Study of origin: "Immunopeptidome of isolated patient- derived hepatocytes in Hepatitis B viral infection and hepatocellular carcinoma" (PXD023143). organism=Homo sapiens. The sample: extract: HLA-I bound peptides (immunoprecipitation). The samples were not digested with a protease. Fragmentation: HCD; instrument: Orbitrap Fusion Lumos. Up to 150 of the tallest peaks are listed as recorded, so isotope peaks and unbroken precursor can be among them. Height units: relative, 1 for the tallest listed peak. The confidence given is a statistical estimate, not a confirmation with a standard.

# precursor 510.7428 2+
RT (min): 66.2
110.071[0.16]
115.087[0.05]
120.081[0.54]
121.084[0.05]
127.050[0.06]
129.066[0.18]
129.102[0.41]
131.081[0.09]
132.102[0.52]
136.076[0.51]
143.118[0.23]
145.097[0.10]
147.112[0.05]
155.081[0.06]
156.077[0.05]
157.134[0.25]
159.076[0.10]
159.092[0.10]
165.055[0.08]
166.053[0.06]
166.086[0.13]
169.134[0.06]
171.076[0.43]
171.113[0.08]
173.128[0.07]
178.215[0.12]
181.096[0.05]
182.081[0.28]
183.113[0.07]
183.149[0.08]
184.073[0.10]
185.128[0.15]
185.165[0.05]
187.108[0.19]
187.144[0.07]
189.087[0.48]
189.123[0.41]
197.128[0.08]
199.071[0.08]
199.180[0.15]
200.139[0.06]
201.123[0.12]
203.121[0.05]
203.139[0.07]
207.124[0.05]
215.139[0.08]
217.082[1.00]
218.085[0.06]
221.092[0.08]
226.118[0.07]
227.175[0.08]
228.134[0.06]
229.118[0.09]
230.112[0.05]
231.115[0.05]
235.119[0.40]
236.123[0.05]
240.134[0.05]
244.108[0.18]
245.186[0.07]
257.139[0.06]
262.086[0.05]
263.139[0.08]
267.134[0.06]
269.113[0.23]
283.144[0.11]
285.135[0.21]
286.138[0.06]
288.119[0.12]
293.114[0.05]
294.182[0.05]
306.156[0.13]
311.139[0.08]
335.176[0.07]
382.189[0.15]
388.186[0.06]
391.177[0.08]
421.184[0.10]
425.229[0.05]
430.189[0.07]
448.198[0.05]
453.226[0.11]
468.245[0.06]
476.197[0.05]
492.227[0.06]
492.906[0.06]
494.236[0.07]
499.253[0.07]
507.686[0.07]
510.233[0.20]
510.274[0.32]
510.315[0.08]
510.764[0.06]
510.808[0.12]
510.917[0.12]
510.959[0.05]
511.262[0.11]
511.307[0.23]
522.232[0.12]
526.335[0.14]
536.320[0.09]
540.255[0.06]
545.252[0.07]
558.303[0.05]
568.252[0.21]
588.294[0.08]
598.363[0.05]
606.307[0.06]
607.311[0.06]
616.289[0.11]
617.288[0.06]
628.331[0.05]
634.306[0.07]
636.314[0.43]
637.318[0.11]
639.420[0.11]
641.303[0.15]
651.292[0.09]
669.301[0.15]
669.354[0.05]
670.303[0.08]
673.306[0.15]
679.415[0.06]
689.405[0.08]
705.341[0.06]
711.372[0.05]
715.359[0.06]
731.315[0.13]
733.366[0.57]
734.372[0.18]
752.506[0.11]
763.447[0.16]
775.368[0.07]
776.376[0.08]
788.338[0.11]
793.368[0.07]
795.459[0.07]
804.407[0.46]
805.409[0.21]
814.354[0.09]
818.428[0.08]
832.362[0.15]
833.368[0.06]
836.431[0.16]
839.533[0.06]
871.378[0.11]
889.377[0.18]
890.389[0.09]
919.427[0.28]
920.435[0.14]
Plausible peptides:
1. TDAPHFYGL (confident)
Modifications: none | Chemical formula: C48H65N11O14 | Monoisotopic mass: 1019.4712 Da | Mass error: -0.2 ppm | Source protein: Rotatin (RTTN, Q86VV8) | Position in protein: 1252-1260 | Taxon: Homo sapiens | Precursor neutral mass: 1019.471 Da
Explained peaks: 110.071 H immonium; 120.081 F immonium; 121.084 F immonium iso1; 132.102 y1; 136.076 Y immonium; 171.113 y2-H2O; 189.087 a2; 189.123 y2; 199.071 b2-H2O; 207.124 int PH-CO; 217.082 b2; 218.085 b2 iso1; 221.092 int YG; 235.119 int PH; 236.123 int PH iso1; 257.139 int HF-CO; 283.144 int FY-CO; 285.135 int HF; 286.138 int HF iso1; 288.119 b3; 306.156 int APH; 311.139 int FY; 382.189 int PHF; 421.184 int DAPH; 448.198 int HFY; 453.226 int APHF; 494.236 a5; 499.253 y4; 522.232 b5; 545.252 int PHFY; 636.314 y5; 637.318 y5 iso1; 641.303 a6; 651.292 b6-H2O; 669.301 b6; 670.303 b6 iso1; 733.366 y6; 734.372 y6 iso1; 804.407 y7; 805.409 y7 iso1; 814.354 b7-H2O; 832.362 b7; 833.368 b7 iso1; 871.378 b8-H2O; 889.377 b8; 919.427 y8; 920.435 y8 iso1